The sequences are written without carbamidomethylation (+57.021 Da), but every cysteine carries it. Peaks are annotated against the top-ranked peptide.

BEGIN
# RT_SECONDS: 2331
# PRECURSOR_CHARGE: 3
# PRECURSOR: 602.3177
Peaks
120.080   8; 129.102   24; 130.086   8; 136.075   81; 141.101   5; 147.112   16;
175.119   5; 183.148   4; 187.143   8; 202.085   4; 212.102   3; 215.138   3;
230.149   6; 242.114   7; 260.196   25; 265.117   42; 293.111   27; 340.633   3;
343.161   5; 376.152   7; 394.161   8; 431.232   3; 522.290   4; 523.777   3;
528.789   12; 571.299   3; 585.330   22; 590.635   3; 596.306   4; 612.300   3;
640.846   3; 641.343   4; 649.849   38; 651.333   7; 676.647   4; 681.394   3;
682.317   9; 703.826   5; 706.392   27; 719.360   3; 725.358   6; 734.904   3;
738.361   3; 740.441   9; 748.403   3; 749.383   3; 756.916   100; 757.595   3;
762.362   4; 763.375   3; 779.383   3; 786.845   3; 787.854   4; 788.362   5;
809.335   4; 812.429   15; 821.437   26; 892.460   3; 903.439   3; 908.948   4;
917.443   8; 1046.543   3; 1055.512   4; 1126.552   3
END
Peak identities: 175.12 y1 +R, 431.23 y4 +AQG, 740.44 y7 +PVL, 528.79 y9^2+ +CR, 585.33 y10^2+ +L, 649.85 y11^2+ +E, 706.39 y12^2+ +L, 756.92 y13^2+ +T, 821.44 y14^2+ +E, 293.11 b2 +YE, 394.16 b3 +T, 640.85 y11-H2O^2+, 641.34 y11-NH3^2+, 748.40 y13-NH3^2+, 812.43 y14-H2O^2+, 376.15 b3-H2O, 265.12 a2, 596.31 p-H2O^3+, 187.14 internal-TL-CO, 215.14 internal-TL, 136.08 immonium Y
Peptide: YETLELCRPVLAQGR
Est. probability: 99%
Other possibilities: none
PTMs: only the fixed ones | Precursor error: +0.6 ppm | Share of listed intensity explained: 65% | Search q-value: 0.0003 | Stretches of unproven order: C7-R8, P9-L11, A12-G14

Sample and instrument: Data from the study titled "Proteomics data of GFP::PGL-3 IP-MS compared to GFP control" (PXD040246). Source organism: Caenorhabditis elegans. Conditions of this sample: material: embryos; treatment: heat stress (26 °C); extract: GFP-Trap immunoprecipitation. Digestion: trypsin. Instrument: Orbitrap Exploris 480 (fragmentation by HCD).